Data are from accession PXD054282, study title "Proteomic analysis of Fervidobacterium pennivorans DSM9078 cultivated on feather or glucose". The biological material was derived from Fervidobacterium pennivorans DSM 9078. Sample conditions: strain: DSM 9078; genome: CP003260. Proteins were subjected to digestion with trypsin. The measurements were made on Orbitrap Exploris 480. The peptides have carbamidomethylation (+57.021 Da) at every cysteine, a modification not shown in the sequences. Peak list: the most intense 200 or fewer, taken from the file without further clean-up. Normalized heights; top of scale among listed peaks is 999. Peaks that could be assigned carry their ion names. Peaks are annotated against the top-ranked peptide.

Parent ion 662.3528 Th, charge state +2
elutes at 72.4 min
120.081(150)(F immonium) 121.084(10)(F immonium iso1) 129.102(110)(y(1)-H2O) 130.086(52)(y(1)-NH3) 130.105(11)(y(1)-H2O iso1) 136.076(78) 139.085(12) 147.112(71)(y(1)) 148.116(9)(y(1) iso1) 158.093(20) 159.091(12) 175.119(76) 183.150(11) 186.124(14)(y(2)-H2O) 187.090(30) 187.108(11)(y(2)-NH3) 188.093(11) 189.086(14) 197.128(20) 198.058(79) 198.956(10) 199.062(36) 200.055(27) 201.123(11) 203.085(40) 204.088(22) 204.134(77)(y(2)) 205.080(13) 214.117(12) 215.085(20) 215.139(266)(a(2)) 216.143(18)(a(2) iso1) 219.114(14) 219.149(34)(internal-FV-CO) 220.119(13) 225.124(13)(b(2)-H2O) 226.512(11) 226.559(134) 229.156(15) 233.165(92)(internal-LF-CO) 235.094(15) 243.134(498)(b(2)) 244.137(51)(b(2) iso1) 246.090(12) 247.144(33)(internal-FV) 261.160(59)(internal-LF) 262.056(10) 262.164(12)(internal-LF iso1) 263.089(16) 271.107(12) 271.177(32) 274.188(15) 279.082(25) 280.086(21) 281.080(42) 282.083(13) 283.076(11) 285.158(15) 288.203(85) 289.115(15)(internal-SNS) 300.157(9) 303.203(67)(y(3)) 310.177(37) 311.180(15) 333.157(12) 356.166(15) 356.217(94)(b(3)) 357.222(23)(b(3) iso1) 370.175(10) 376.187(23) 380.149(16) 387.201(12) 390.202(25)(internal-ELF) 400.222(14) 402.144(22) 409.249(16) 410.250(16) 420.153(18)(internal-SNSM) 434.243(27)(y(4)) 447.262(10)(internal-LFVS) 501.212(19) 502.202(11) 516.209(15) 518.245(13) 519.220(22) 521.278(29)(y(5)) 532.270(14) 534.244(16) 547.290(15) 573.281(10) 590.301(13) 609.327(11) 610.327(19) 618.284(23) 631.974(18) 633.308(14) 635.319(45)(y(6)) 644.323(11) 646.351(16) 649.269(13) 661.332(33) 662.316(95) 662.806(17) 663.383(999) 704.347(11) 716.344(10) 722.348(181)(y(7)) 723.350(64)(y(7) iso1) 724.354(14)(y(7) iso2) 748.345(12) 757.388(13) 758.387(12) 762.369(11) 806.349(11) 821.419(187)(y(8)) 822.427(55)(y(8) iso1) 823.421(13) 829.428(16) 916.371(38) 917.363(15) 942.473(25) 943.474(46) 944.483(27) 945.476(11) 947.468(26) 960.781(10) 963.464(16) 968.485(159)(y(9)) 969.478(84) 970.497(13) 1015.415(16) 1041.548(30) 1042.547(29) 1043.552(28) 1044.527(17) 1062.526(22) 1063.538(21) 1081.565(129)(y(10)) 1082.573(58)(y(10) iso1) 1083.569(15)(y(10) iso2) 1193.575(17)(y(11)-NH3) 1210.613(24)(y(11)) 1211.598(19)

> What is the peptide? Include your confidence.
1. IELFVSNSMVGK	confident

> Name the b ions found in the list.
b2 and b3.